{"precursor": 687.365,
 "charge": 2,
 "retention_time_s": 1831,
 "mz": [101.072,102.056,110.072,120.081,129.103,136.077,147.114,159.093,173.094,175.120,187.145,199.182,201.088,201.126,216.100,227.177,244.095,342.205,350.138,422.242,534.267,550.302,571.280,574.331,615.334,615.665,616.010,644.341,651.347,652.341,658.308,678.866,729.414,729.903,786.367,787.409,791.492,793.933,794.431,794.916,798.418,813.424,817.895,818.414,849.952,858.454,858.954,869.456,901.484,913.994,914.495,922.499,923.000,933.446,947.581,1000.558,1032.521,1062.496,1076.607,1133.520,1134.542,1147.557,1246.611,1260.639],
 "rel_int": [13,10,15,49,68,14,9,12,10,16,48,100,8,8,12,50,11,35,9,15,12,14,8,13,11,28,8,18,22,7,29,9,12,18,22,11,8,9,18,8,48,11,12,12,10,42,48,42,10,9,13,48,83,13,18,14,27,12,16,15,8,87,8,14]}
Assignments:
y1+	147.114
y4+	422.242
y5+	550.302
y6+	651.347
y7+	798.418
y8+	869.456
y9+	1032.521
y10+	1147.557
y11+	1260.639
b2+	227.177
b3+	342.205
y1-H2O+	129.103
a2+	199.182
internal DYA	350.138
imm(Q)	101.072
imm(F)	120.081
imm(Y)	136.077
Peptide call: ILDYAFTQAGFK [0.99]
Formula: C66H96N14O18; Calculated monoisotopic mass: 1372.7027 Da; Intensity explained: 44%; Source protein: Glutamate mutase sigma subunit (glmS, A0A8S0Y1I9); Residues: 25-36; Taxon: Acididesulfobacillus acetoxydans; Observed mass: 1372.715 Da; Stretches of unproven order: A9-F11

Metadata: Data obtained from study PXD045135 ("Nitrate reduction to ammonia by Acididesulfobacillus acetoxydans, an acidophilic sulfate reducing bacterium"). Organism of origin: Acididesulfobacillus acetoxydans. Experimental condition: strain: DSM 29876; material: cells; medium: anoxic basal medium with glycerol and yeast extract; time: mid-exponential phase; treatment: nitrate as electron acceptor (20 mM nitrate). The enzyme used for digestion was trypsin. Run on Orbitrap Exploris 480, fragmented with HCD.